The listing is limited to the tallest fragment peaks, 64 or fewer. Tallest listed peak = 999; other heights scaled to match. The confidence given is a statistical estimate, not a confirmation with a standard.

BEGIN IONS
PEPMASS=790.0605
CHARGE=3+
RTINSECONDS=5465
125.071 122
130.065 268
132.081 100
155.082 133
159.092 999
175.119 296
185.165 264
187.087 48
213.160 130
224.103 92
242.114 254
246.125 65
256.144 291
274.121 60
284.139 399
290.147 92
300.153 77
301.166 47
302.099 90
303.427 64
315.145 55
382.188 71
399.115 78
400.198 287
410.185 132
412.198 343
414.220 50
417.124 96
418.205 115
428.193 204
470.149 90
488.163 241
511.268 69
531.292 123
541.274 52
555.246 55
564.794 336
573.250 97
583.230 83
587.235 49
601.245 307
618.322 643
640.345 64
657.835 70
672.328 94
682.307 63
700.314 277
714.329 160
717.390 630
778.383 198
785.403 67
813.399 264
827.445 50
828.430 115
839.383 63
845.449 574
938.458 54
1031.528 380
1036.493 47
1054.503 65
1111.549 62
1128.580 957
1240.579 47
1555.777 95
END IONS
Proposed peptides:
1. IVN[Deamidated]GEDAIPGSWPWQVSLQDR	90%
Mods: deamidation on N3; Formula: C106H158N28O34; From protein: Chymotrypsinogen B (Ctrb1, Q9CR35); Residues the ladder does not order: I1-V2, N3-A7, P9-S11
Ions assigned: PG internal 155.082; imm. W 159.092; y1 175.119; a2 185.165; b2 213.160; PGS-H2O internal 224.103; PGS internal 242.114; SW-CO internal 246.125; WP-CO internal 256.144; SW internal 274.121; WP internal 284.139; y2 290.147; DAI internal 300.153; N[Deamidated]GE internal 302.099; WQ internal 315.145; y3-H2O 400.198; PWQ internal 412.198; y7-H2O++ 414.220; N[Deamidated]GED internal 417.124; y3 418.205; PGSW internal 428.193; PWQV internal 511.268; y4 531.292; y9++ 564.794; y5 618.322; y10++ 657.835; b7-H2O 682.307; b7 700.314; y6 717.390; y13++ 778.383; a8 785.403; b8 813.399; y7-H2O 827.445; y7-NH3 828.430; y7 845.449; y8 1031.528; b11-H2O 1036.493; b11 1054.503; y9-NH3 1111.549; y9 1128.580; b12 1240.579; y13 1555.777

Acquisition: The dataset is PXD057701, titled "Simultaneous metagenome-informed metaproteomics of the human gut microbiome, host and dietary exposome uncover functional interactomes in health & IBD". Species in the dataset: Homo sapiens and Mus musculus. Digestion enzyme: trypsin. The fragmentation method was HCD.